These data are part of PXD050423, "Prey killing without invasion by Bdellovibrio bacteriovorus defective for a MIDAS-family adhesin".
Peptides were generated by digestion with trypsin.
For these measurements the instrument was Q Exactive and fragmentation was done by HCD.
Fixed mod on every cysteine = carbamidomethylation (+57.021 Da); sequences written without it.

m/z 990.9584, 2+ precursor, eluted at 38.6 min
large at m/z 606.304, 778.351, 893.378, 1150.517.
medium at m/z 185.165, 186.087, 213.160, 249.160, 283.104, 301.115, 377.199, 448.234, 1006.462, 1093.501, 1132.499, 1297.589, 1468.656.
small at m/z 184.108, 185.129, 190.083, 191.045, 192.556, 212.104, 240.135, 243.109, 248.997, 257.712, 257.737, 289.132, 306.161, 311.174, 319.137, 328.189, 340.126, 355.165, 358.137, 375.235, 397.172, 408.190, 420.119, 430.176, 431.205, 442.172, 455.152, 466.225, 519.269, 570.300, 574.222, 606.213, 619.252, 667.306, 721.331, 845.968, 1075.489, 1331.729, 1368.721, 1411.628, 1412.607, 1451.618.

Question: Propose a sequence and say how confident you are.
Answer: LVDGQGNFGSIDGDSAAAMR
Certainty: high

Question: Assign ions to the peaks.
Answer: 185.17 is a2, 186.09 is internal GQ, 213.16 is b2, 243.11 is internal GQG, 289.13 is y2-NH3, 301.12 is internal DGQ, 306.16 is y2, 328.19 is b3, 358.14 is internal DGQG, 377.20 is y3, 431.21 is y4-NH3, 448.23 is y4, 519.27 is y5, 606.30 is y6, 667.31 is b7-NH3, 721.33 is y7, 778.35 is y8, 893.38 is y9, 1006.46 is y10, 1075.49 is y11-H2O, 1093.50 is y11, 1132.50 is y12-H2O, 1150.52 is y12, 1297.59 is y13, 1411.63 is y14, 1451.62 is y15-NH3, 1468.66 is y15